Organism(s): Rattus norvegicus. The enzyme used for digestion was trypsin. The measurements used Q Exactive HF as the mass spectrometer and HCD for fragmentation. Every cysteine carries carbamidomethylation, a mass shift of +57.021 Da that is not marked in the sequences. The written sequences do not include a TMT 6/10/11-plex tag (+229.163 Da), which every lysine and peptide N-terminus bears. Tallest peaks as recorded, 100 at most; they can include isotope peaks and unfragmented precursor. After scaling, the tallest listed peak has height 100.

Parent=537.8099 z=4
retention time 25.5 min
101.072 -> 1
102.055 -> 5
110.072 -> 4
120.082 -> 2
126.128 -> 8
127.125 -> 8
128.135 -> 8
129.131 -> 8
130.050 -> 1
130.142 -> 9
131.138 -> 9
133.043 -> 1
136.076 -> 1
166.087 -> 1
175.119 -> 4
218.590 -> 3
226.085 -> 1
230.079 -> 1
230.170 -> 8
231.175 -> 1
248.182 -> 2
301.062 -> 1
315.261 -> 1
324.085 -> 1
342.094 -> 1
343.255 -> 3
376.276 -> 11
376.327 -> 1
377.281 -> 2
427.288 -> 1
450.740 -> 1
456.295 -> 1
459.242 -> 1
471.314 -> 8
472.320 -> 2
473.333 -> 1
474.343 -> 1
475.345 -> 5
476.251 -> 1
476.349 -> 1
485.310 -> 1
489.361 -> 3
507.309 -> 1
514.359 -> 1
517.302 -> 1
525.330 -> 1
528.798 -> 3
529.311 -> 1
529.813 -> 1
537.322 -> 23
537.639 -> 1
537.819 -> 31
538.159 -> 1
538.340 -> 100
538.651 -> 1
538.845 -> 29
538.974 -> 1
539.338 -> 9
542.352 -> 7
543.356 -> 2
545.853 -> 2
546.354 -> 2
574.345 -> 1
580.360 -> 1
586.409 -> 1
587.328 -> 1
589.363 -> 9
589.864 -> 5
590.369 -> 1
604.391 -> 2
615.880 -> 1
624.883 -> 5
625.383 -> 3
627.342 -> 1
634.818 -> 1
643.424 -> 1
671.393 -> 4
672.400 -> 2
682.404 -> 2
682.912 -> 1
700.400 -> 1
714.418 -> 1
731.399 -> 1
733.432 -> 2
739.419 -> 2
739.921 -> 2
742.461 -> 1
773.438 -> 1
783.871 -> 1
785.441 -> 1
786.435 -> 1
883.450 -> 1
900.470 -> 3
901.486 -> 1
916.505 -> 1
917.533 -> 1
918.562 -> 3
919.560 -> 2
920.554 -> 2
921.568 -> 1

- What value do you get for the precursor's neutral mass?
  2147.210 Da, from (m/z − 1.00728) × 4.

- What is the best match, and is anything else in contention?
  * LQAENDASKEEVK - secure, 99%

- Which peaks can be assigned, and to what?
  y1 at 376.276; y2 at 475.345; y3 at 604.391; y4 at 733.432; y5^2 at 545.853; y6^2 at 589.363; y7^2 at 624.883; y9^2 at 739.419; b1 at 343.255; b2 at 471.314; b3 at 542.352; b4 at 671.393; b5 at 785.441; b6 at 900.470; y6-H2O^2 at 580.360; y7-H2O^2 at 615.880; b3-NH3 at 525.330; a1 at 315.261; a3 at 514.359; internal ND at 230.079; internal SKE at 574.345; Q immonium at 101.072; E immonium at 102.055; cleaved tag at 230.170; reporter at 126.128; reporter at 127.125; reporter at 128.135; reporter at 129.131; reporter at 130.142; reporter at 131.138; cleaved tag 13C at 231.175; y1 13C at 377.281; b2 13C at 472.320; y2 13C at 476.349; b3 13C at 543.356; y5^2 13C at 546.354; y6^2 13C at 589.864; y6^2 13C2 at 590.369; y7^2 13C at 625.383; b4 13C at 672.400; y9^2 13C at 739.921

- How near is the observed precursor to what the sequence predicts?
  By calculation the m/z is 537.8083, which means an error of +2.9 ppm.

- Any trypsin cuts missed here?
  1 altogether: after K9.